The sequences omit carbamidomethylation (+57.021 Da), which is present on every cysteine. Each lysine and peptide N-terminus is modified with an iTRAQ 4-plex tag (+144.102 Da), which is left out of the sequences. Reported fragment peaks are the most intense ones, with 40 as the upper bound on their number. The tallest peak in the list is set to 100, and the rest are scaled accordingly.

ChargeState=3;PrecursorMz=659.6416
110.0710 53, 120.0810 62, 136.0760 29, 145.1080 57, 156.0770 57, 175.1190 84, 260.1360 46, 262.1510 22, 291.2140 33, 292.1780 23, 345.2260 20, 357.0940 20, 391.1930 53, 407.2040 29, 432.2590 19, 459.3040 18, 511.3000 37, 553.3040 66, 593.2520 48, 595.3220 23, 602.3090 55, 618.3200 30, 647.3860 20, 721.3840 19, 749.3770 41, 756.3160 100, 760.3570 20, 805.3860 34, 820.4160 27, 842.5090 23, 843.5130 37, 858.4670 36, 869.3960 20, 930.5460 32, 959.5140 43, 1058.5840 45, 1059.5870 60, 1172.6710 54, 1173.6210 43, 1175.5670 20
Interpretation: ISPCFASSNIYSDSER (99%)
Molecular formula: C81[13C]3H129N22[15N]O30S
Precursor error: -1.9 ppm
Protein match: Cilia and flagella-associated protein 47 (Cfap47, A0A0G2JEB6)
Taxon: Mus musculus
Residues the ladder does not order: I1-S2, P3-C4, S7-N9, S12-D13, S14-E15
Explained peaks:
120.0810	F immonium
136.0760	Y immonium
145.1080	intact tag
175.1190	y1
345.2260	b2
391.1930	y3
593.2520	y5
602.3090	b4
721.3840	a5
749.3770	b5
756.3160	y6
820.4160	b6
869.3960	y7

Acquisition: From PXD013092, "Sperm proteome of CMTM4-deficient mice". Sample source (organism): Mus musculus. Sample conditions: material: sperm; itraq mix: Cmtm4 knockout and wild type. The digesting enzyme was trypsin. Spectra were acquired on Q Exactive.